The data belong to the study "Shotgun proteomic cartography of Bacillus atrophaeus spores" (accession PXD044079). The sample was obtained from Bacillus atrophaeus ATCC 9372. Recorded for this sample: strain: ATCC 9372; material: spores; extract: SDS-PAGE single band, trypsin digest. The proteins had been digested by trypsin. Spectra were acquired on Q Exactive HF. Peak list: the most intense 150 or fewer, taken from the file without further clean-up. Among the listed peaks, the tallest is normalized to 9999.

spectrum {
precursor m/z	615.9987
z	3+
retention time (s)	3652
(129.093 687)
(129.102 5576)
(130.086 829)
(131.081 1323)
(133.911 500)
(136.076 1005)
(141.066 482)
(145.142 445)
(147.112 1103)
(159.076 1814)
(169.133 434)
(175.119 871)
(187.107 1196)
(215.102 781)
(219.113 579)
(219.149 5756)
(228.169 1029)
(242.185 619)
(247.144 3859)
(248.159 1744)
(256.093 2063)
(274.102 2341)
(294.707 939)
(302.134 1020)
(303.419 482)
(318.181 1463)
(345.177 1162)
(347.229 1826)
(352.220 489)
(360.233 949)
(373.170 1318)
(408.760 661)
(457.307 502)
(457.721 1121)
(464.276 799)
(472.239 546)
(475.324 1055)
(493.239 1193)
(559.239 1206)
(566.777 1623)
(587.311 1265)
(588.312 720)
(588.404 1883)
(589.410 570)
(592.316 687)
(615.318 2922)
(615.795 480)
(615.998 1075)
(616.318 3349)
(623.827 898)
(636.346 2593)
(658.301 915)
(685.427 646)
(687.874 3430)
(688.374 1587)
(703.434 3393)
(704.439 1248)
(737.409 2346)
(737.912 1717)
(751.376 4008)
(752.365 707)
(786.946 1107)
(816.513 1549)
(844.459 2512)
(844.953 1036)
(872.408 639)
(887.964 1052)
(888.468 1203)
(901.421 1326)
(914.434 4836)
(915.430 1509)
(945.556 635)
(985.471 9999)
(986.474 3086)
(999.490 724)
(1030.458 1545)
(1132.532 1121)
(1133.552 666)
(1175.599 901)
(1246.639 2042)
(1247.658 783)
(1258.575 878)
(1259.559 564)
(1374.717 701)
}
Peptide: ASDVVKADDELDLKVTK (0.99)
Mods: none; Precursor error: +0.6 ppm; Share of listed intensity explained: 50%; Bond coverage: 15 of 16; Protein match: 30S ribosomal protein S1 (rpsA, A0ABN3ZBF6); Protein positions: 57-73; Species: Bacillus atrophaeus
Matched peaks:
y1-H2O: 129.102
y12^2: 687.874
y6: 703.434
y15^2: 844.459
y13^2: 737.409
b3: 274.102
b3-H2O: 256.093
y11: 1246.639
y5: 588.404
y3: 347.229
b2: 159.076
y2: 248.159
y13^2+i: 737.912
y12^2+i: 688.374
y7: 816.513
b10: 1030.458
b9: 901.421
a2: 131.081
b4: 373.170
y6+i: 704.439
y16^2+i: 888.468
int DV-CO: 187.107
a4: 345.177
y14^2: 786.946
y1: 147.112
precursor^3: 615.998
y4: 475.324
y16^2: 887.964
int VK: 228.169
int SDV: 302.134
y5^2: 294.707
y10: 1175.599
y11^2: 623.827
b12: 1258.575
y1-NH3: 130.086
y8-H2O^2: 464.276
int DV: 215.102
y16^3: 592.316
y7^2: 408.760
y6-H2O: 685.427
y8: 945.556
int LK: 242.185
y5+i: 589.410
b5: 472.239
y4-H2O: 457.307
y6^2: 352.220
b2-H2O: 141.066